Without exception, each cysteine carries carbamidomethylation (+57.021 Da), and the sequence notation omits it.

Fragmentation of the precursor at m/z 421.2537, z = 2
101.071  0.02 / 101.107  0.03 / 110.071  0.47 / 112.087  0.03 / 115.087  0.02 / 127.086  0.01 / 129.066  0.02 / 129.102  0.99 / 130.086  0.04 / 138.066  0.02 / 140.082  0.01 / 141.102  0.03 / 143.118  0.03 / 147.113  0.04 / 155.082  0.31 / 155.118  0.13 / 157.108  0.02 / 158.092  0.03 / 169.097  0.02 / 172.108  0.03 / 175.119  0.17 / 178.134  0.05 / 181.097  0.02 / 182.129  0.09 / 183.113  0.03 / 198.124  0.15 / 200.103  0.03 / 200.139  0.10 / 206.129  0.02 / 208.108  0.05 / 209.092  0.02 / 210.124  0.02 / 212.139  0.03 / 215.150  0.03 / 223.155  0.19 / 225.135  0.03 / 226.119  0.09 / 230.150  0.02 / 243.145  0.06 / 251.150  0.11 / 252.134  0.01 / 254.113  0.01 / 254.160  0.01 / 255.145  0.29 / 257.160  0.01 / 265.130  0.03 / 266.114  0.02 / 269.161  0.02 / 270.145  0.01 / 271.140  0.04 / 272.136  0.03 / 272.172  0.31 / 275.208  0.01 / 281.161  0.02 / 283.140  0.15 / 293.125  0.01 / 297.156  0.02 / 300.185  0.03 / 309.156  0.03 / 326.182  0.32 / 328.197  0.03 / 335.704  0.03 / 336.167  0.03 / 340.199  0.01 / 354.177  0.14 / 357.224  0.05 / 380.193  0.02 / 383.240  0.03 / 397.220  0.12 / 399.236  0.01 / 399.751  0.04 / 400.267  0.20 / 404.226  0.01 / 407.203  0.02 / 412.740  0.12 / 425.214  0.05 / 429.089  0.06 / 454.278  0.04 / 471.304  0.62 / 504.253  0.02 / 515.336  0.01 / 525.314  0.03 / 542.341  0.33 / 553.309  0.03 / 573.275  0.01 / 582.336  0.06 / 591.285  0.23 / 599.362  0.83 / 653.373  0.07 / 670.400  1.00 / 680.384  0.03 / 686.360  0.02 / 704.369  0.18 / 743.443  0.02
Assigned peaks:
175.119: y1 +R
272.172: y2 +P
400.267: y3 +K
471.304: y4 +A
542.341: y5 +A
599.362: y6 +G
300.185: y6++
670.400: y7 +A
335.704: y7++
172.108: b1 +[Carbamyl]-K
243.145: b2 +A
157.108: y1-H2O
158.092: y1-NH3
254.160: y2-H2O
255.145: y2-NH3
383.240: y3-NH3
454.278: y4-NH3
525.314: y5-NH3
582.336: y6-NH3
653.373: y7-NH3
225.135: b2-H2O
226.119: b2-NH3
283.140: b3-NH3
354.177: b4-NH3
425.214: b5-NH3
553.309: b6-NH3
215.150: a2
412.740: p-NH3++
101.071: AG-CO internal
129.066: AG internal
200.103: AGA internal
200.139: AK internal
271.140: AGAA internal
328.197: GAAK internal
101.107: imm K
112.087: imm R-NH3
Possible identities:
1) [Carbamyl]-KAGAAKPR [very strong]
Source protein: Histone H1.3 (H1-3, P16402)
Residues: 123-130
Observed mass: 840.493 Da
Residues whose order the peaks leave open: none

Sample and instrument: The analysed material came from Homo sapiens. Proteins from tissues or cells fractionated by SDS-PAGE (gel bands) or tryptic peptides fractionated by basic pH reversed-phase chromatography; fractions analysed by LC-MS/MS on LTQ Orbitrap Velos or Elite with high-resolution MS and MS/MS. Recorded for this sample: clinical group: histologically normal; time: adult; material: CD4+ T cells; extract: basic reversed-phase peptide fractionation; method: basic reversed-phase fractionation, LTQ Orbitrap Velos; fraction: 06. Digestion protease: trypsin. The technique used to fragment the peptides was HCD.